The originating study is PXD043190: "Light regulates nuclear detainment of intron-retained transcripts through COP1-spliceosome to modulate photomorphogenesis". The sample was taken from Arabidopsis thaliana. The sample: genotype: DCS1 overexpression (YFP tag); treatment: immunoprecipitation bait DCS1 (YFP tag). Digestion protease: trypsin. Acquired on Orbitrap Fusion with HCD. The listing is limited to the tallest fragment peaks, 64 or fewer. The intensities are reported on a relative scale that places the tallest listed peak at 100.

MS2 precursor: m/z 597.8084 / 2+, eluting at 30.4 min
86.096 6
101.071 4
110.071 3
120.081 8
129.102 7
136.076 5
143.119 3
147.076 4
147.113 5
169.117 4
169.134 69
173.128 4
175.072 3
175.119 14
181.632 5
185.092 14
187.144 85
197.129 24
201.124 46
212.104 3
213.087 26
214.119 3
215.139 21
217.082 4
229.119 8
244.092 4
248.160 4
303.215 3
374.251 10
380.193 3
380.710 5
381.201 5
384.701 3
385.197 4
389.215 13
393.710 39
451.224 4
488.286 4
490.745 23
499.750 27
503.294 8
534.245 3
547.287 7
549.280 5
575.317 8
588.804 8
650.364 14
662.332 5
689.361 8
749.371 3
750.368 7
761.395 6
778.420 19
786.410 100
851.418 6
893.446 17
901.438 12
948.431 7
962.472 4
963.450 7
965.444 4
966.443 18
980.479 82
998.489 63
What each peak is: 175.12 = y1 +R, 303.22 = y2 +K, 374.25 = y3 +A, 503.29 = y4 +E, 650.36 = y5 +F, 778.42 = y6 +Q, 893.45 = y7 +D, 980.48 = y8 +S, 490.75 = y8^2, 547.29 = y9^2 +L, 215.14 = b2 +TL, 761.40 = y6-NH3, 380.71 = y6-H2O^2, 381.20 = y6-NH3^2, 962.47 = y8-H2O, 963.45 = y8-NH3, 197.13 = b2-H2O, 187.14 = a2, 588.80 = precursor-H2O^2, 86.10 = imm(L/I), 101.07 = imm(Q), 120.08 = imm(F)
Candidate: TLSDQFEAKR
Confidence: very high
PTMs: none | Theoretical neutral mass: 1193.6041 Da | Error: -1.5 ppm | Explained intensity: 40% | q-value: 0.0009 | Precursor neutral mass: 1193.602 Da | Order taken from the database: none